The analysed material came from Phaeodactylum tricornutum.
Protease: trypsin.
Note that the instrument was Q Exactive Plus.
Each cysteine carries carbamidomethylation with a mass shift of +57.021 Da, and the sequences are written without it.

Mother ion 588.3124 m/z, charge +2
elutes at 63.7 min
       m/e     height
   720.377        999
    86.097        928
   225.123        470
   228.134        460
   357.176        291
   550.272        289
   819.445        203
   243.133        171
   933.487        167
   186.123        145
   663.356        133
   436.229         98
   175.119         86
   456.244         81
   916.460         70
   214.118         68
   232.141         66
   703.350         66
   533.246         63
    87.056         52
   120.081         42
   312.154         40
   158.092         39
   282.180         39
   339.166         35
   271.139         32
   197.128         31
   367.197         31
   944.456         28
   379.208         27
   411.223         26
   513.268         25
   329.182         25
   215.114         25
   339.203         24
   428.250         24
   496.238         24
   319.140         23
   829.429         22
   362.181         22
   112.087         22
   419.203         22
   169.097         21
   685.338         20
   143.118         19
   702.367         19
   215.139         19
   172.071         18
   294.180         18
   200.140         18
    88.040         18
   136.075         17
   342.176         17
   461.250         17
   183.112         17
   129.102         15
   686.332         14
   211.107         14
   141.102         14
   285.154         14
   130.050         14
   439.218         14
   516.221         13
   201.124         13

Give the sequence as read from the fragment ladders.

With m/z 588.3124 and charge 2+, the precursor has a neutral mass of 1174.610 Da.

y series, C-terminal residue first, counted from water plus a proton (19.018):
y1 175.119: +156.101 = R
y2 232.141: +57.022 = G
y3 379.208: +147.067 = F
y4 436.229: +57.021 = G
y5 550.272: +114.043 = N
y6 663.356: +113.084 = L/I
y7 720.377: +57.021 = G
y8 819.445: +99.068 = V
y9 933.487: +114.042 = N
Subtracting the last y ion from MH+: 242.13 = a gap that could be E + L/I, or K + N

b-ion series, N-terminus onward, starting at 1.007 (a proton):
b1 130.050: +129.043 = a gap consistent with E
b2 243.133: +113.083 = L/I
b3 357.176: +114.043 = N
b4 456.244: +99.068 = V
b5 513.268: +57.024 = G

So far the sequence reads [129.043 Da]LNVGLNGFGR, with masses in place of the unread parts. Any L could be I.

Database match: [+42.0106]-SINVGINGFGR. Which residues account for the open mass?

[+42.0106]-S accounts for the 129.043 gap (calc. 129.043).
Its calculated mass is 1174.609 Da, and the precursor gives 1174.610.

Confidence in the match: 0.99
Peak identities: imm(L/I) = 86.097, imm(N) = 87.056, imm(R-NH3) = 112.087, imm(F) = 120.081, b1 = 130.050, y1-NH3 = 158.092, int. NG = 172.071, y1 = 175.119, int. NV-CO = 186.123, int. IN-CO = 200.140, int. NV = 214.118, y2-NH3 = 215.114, a2 = 215.139, b2-H2O = 225.123, int. IN = 228.134, y2 = 232.141, b2 = 243.133, int. NVG = 271.139, int. GIN = 285.154, int. NGF = 319.140, a3 = 329.182, b3-H2O = 339.166, int. GING = 342.176, b3 = 357.176, y3-NH3 = 362.181, y3 = 379.208, y4-NH3 = 419.203, a4 = 428.250, y4 = 436.229, b4-NH3 = 439.218, b4 = 456.244, b5-NH3 = 496.238, b5 = 513.268, y5-NH3 = 533.246, y5 = 550.272, y6 = 663.356, y7-NH3 = 703.350, y7 = 720.377, y8 = 819.445, y9-NH3 = 916.460, y9 = 933.487